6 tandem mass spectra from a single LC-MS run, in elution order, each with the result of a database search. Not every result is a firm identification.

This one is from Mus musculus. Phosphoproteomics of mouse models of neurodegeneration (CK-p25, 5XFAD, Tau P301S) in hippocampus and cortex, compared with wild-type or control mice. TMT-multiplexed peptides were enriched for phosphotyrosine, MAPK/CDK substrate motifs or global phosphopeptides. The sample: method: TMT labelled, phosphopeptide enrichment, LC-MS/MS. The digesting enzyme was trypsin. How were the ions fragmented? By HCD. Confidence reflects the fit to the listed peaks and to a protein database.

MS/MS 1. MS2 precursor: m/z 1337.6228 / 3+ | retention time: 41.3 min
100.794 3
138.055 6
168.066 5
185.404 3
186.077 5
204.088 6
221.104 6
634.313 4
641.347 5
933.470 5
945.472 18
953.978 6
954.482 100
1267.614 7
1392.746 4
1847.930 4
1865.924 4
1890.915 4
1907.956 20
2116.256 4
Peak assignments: none made
Peptide: unassigned

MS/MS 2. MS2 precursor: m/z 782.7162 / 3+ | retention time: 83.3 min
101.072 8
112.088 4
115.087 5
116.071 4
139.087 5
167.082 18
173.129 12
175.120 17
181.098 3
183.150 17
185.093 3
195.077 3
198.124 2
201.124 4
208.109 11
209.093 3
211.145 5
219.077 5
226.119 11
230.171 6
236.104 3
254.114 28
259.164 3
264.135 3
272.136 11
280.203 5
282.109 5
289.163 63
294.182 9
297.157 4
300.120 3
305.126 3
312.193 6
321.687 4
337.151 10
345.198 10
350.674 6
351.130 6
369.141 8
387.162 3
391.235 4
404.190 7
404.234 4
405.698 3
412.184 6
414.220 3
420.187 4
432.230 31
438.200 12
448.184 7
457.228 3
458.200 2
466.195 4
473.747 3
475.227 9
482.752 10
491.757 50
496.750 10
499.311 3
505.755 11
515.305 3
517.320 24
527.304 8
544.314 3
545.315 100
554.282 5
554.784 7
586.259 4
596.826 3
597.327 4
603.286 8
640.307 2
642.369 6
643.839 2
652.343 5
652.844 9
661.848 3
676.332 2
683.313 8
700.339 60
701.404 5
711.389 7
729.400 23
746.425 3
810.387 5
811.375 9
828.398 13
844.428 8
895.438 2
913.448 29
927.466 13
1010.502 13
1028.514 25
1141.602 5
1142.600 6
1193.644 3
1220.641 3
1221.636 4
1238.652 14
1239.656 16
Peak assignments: 175.120 is y1 +R | 289.163 is y2 +N | 404.190 is y3 +N(+0.98) | 475.227 is y4 +A | 603.286 is y5 +Q | 700.339 is y6 +P | 350.674 is y6++ | 828.398 is y7 +Q | 927.466 is y8 +V | 345.198 is b1 +(+229.16)-D | 432.230 is b2 +S | 545.315 is b3 +L | 642.369 is b4 +P | 729.400 is b5 +S | 844.428 is b6 +D | 1028.514 is b8 +SP | 1238.652 is b10 +PI | 272.136 is y2-NH3 | 387.162 is y3-NH3 | 458.200 is y4-NH3 | 586.259 is y5-NH3 | 683.313 is y6-NH3 | 811.375 is y7-NH3 | 505.755 is y9-H3PO4++ | 414.220 is b2-H2O | 527.304 is b3-H2O | 711.389 is b5-H2O | 913.448 is b7-H2O | 1010.502 is b8-H2O | 1220.641 is b10-H2O | 404.234 is a2 | 517.320 is a3 | 701.404 is a5 | 167.082 is int PS-H2O | 173.129 is int SL-CO | 183.150 is int LP-CO | 185.093 is int PS | 198.124 is int QP-CO | 201.124 is int SL | 211.145 is int LP | 226.119 is int QP | 282.109 is int PSD-H2O | 297.157 is int PQA | 300.120 is int PSD | 412.184 is int PQAN(+0.98) | 101.072 is imm Q | 112.088 is imm R-NH3 | 230.171 is intact tag | 1221.636 is b10-H2O M+1 | 1239.656 is b10 M+1
Peptide: (+229.16)-DSLPSDSPPIT(+79.97)VQPQAN(+0.98)NR (fairly confident)
Calculated mass: 2345.1103 Da; From protein: Late secretory pathway protein AVL9 homolog (Avl9, Q80U56); Order not shown by the fragments: S7-P8, P9-I10

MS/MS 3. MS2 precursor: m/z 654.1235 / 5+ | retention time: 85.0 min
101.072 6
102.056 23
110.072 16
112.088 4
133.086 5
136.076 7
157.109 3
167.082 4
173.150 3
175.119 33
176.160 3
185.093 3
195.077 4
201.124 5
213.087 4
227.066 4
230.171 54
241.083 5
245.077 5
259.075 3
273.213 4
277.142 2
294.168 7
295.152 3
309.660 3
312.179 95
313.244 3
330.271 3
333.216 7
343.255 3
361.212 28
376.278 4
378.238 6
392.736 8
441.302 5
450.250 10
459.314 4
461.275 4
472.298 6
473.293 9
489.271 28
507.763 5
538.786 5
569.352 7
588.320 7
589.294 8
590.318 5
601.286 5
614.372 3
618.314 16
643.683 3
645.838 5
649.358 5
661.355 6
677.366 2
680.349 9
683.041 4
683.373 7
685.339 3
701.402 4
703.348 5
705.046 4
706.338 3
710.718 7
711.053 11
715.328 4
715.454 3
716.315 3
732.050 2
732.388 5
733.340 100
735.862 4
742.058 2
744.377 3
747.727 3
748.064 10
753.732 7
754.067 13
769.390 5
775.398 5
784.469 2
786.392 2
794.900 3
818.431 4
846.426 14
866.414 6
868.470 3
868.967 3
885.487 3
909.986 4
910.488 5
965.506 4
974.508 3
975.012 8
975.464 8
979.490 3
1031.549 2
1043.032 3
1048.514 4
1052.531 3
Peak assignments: 175.119 is y1 +R | 312.179 is y2 +H | 784.469 is y4 +K(+229.16)N(+0.98) | 392.736 is y4++ | 450.250 is y5++ +D | 507.763 is y6++ +D | 361.212 is b1 +(+229.16)-M | 489.271 is b2 +Q | 618.314 is b3 +E | 733.340 is b4 +D | 846.426 is b5 +I | 975.464 is b6 +E | 157.109 is y1-H2O | 294.168 is y2-H2O | 295.152 is y2-NH3 | 601.286 is b3-NH3 | 715.328 is b4-H2O | 716.315 is b4-NH3 | 333.216 is a1 | 461.275 is a2 | 590.318 is a3 | 818.431 is a5 | 201.124 is int SI | 227.066 is int ED-H2O | 245.077 is int ED | 441.302 is int TK(+229.16)-H2O | 459.314 is int TK(+229.16) | 473.293 is int DK(+229.16) | 588.320 is int DDK(+229.16) | 703.348 is int DDK(+229.16)N(+0.98) | 101.072 is imm Q | 102.056 is imm E | 110.072 is imm H | 112.088 is imm R-NH3 | 136.076 is imm Y | 230.171 is intact tag
Peptide: (+229.16)-MQEDIEM(+15.99)TK(+229.16)TQSIY(+79.97)DDK(+229.16)N(+0.98)HR (fairly confident)
Calculated mass: 3265.5605 Da; Order not shown by the fragments: M7-Y14, K17-N18

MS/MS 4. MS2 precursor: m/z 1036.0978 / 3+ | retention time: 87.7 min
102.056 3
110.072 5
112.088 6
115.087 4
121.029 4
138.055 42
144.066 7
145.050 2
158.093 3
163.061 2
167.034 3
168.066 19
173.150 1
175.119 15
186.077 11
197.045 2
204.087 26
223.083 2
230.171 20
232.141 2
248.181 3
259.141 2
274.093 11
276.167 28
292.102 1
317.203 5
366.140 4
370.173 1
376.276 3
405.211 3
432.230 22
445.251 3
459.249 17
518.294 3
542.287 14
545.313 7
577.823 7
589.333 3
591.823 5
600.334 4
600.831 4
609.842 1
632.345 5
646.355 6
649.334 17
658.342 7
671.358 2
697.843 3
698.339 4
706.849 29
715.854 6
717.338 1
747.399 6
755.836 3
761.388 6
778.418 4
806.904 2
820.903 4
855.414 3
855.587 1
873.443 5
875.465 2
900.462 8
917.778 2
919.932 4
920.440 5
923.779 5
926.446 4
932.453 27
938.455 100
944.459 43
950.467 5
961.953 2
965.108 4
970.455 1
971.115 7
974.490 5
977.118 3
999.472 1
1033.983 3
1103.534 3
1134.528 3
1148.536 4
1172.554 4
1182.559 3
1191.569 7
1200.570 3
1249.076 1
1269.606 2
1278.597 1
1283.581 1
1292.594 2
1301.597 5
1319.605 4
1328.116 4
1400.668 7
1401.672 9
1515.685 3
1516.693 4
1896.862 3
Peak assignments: 175.119 is y1 +R | 276.167 is y2 +T | 405.211 is y3 +E | 518.294 is y4 +L | 589.333 is y5 +A | 646.355 is y6 +G | 747.399 is y7 +T | 317.203 is b1 +(+229.16)-S | 432.230 is b2 +D | 545.313 is b3 +I | 632.345 is b4 +S | 761.388 is b5 +E | 459.249 is b6++ +R | 755.836 is b11++ | 158.093 is y1-NH3 | 259.141 is y2-NH3 | 873.443 is y9-H3PO4 | 974.490 is y10-H3PO4 | 1103.534 is y11-H3PO4 | 900.462 is b6-NH3 | 542.287 is b8-H3PO4++ | 591.823 is b9-H3PO4++ | 649.334 is b10-H3PO4++ | 706.849 is b11-H3PO4++ | 820.903 is b13-H3PO4++ | 102.056 is imm E | 112.088 is imm R-NH3 | 230.171 is intact tag
Peptide: (+229.16)-SDISERPS(+79.97)VDDVES(+79.97)ETGS(+79.97)TGALETR (fairly confident) / (+229.16)-SDISERPS(+79.97)VDDVES(+79.97)ET(+79.97)GSTGALETR (doubtful)
Positional isomers that this scan does not fully resolve.
Calculated mass: 3105.2669 Da; Order not shown by the fragments: P7-D11, V12-S18

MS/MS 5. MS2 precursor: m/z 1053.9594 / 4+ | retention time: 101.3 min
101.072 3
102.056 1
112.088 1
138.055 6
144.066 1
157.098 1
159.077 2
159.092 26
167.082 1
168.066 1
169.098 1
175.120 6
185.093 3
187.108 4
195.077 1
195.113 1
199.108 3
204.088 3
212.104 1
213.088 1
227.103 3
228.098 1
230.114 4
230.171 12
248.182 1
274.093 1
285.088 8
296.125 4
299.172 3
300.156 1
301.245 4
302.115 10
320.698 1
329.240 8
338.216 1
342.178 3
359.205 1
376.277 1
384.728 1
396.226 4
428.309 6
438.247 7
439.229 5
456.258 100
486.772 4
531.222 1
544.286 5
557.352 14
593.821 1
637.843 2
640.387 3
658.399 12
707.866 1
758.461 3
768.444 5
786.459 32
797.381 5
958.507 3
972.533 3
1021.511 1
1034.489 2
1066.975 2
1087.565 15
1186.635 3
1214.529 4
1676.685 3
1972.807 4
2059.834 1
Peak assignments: 175.120 is y1 +R | 359.205 is y3 +PS | 456.258 is y4 +P | 797.381 is y7 +PED | 329.240 is b1 +(+229.16)-V | 428.309 is b2 +V | 557.352 is b3 +E | 658.399 is b4 +T | 786.459 is b5 +Q | 972.533 is b6 +W | 1087.565 is b7 +D | 1186.635 is b8 +V | 342.178 is y3-NH3 | 438.247 is y4-H2O | 439.229 is y4-NH3 | 1034.489 is y10-H3PO4 | 640.387 is b4-H2O | 768.444 is b5-H2O | 301.245 is a1 | 758.461 is a5 | 157.098 is int SP-CO | 159.077 is int SA | 167.082 is int SP-H2O | 169.098 is int PA | 185.093 is int SP | 187.108 is int VS | 195.113 is int PP | 199.108 is int PE-CO | 212.104 is int TQ-H2O | 213.088 is int DP | 227.103 is int PE | 230.114 is int TQ | 302.115 is int WD | 531.222 is int TQWD | 101.072 is imm Q | 102.056 is imm E | 112.088 is imm R-NH3 | 159.092 is imm W | 230.171 is intact tag
Peptide: (+229.16)-VVETQWDVSSAAS(+79.97)PESPEEC(+57.02)ARPEEPAS(+79.97)PEDPPSR via the M+1 peak (doubtful) / (+229.16)-VVETQWDVSSAASPES(+79.97)PEEC(+57.02)ARPEEPAS(+79.97)PEDPPSR via the M+1 peak (doubtful) / (+229.16)-VVETQWDVS(+79.97)SAASPESPEEC(+57.02)ARPEEPAS(+79.97)PEDPPSR via the M+1 peak (doubtful) / (+229.16)-VVETQWDVSS(+79.97)AASPESPEEC(+57.02)ARPEEPAS(+79.97)PEDPPSR via the M+1 peak (doubtful)
Positional isomers that this scan does not fully resolve.

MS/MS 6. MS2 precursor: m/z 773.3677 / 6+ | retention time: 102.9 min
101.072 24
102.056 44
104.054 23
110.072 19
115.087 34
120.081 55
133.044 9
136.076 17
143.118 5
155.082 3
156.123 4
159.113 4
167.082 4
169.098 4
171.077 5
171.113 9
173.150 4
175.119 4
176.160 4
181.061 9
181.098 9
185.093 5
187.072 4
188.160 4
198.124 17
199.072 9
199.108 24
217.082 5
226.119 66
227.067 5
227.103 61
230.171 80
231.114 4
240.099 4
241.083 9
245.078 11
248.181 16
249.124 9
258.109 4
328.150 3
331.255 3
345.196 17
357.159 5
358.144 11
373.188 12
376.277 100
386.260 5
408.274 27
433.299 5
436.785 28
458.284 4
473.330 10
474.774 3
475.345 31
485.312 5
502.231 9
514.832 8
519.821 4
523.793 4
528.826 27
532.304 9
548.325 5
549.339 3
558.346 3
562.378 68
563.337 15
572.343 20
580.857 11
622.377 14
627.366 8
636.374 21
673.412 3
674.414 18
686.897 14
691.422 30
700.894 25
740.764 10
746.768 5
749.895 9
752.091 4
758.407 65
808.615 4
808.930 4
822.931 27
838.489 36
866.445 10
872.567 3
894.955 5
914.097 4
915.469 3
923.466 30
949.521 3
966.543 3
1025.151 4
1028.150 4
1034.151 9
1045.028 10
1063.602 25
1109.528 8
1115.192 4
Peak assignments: 376.277 is y1 +K(+229.16) | 475.345 is y2 +V | 562.378 is y3 +S | 691.422 is y4 +E | 838.489 is y5 +F | 966.543 is y6 +Q | 1063.602 is y7 +P | 532.304 is y7++ | 345.196 is b1 +(+229.16)-D | 458.284 is b2 +L | 408.274 is b3++ +K(+229.16) | 872.567 is b4 +G | 436.785 is b4++ | 485.312 is b5++ +P | 528.826 is b6++ +S | 572.343 is b7++ +S | 636.374 is b8++ +Q | 700.894 is b9++ +E | 758.407 is b10++ +D | 822.931 is b11++ +E | 866.445 is b12++ +S | 894.955 is b13++ +G | 923.466 is b14++ +G | 673.412 is y4-H2O | 949.521 is y6-NH3 | 474.774 is y6-H2O++ | 523.793 is y7-NH3++ | 519.821 is b6-H2O++ | 563.337 is b7-H2O++ | 627.366 is b8-H2O++ | 749.895 is b10-NH3++ | 143.118 is int GL-CO | 155.082 is int GP | 167.082 is int PS-H2O | 171.113 is int GL | 181.098 is int TP-H2O | 185.093 is int PS | 198.124 is int PQ-CO | 199.072 is int ES-H2O | 199.108 is int TP | 217.082 is int ES | 226.119 is int PQ | 227.067 is int ED-H2O | 227.103 is int PE | 240.099 is int QE-H2O | 245.078 is int ED | 258.109 is int QE | 328.150 is int TPE | 357.159 is int MPQ | 358.144 is int PEM | 373.188 is int PQF | 502.231 is int PQFE | 101.072 is imm Q | 102.056 is imm E | 104.054 is imm M | 120.081 is imm F | 133.044 is imm C(cam) | 230.171 is intact tag | 674.414 is y4-H2O M+1
Peptide: (+229.16)-DLK(+229.16)GPSSQEDESGGLEDS(+79.97)PDRGAC(+57.02)STPEMPQFESVK(+229.16) via the M+1 peak (tentative) / (+229.16)-DLK(+229.16)GPSSQEDESGGLEDSPDRGAC(+57.02)ST(+79.97)PEMPQFESVK(+229.16) via the M+1 peak (tentative) / (+229.16)-DLK(+229.16)GPSSQEDESGGLEDSPDRGAC(+57.02)S(+79.97)TPEMPQFESVK(+229.16) via the M+1 peak (doubtful)
Positional isomers that this scan does not fully resolve.
From protein: Band 4.1-like protein 1 (Epb41l1, Q9Z2H5)